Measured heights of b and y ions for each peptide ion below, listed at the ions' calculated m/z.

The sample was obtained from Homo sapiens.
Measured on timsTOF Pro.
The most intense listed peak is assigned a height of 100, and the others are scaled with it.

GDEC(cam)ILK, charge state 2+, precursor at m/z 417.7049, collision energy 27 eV
260.197	32	y2
373.281	89	y3
533.312	86	y4
662.354	100	y5
777.381	58	y6

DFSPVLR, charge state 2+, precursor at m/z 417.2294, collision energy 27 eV
288.203	31	y2
350.135	23	b3
387.271	31	y3
484.324	67	y4
571.356	100	y5

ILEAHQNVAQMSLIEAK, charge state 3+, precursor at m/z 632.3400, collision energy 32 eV
218.150	28	y2
227.175	27	b2
347.193	50	y3
403.711	41	b7 2+
453.246	38	b8 2+
460.277	37	y4
488.764	28	b9 2+
564.314	34	b5
573.361	29	y5
618.314	32	b11 2+
660.393	19	y6
692.373	15	b6
734.882	39	y13 2+
791.433	31	y7
806.416	100	b7
834.922	42	y15 2+
891.464	27	y16 2+
905.484	47	b8
919.492	22	y8
976.521	29	b9
990.529	17	y9
1089.597	20	y10
1104.580	7	b10

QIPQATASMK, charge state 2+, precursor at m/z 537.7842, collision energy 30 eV
365.185	42	y3
436.222	37	y4
537.270	68	y5
608.307	44	y6
736.366	49	y7
833.419	100	y8

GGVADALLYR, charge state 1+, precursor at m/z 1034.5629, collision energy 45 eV
338.182	88	y2
471.220	85	b6
635.388	70	y5
697.388	100	b8
860.451	64	b9

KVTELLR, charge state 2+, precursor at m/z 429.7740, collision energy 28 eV
288.203	15	y2
401.287	31	y3
458.261	25	b4
530.330	44	y4
571.345	20	b5
631.377	100	y5
730.446	67	y6